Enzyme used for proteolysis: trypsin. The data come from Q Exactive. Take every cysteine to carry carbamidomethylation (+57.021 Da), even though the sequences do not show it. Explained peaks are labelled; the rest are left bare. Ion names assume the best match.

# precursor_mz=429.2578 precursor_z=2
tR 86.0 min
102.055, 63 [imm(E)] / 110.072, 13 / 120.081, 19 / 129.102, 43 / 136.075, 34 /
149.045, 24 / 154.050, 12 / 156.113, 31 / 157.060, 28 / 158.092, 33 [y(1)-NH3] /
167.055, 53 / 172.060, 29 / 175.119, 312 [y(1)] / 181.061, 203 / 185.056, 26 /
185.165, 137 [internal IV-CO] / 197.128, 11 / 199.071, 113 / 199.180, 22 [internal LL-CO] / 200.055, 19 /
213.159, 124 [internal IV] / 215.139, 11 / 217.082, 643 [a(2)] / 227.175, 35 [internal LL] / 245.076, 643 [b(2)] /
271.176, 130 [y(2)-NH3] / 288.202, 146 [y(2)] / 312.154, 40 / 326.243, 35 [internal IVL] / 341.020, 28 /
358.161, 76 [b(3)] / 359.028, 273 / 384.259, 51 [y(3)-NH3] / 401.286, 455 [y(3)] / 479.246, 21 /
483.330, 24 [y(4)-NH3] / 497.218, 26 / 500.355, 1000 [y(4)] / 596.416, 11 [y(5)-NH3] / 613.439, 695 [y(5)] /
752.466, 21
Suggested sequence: DEIVLLR - very low / DEIVILR - very low / DELVILR - very low
Leucine and isoleucine cannot be told apart here.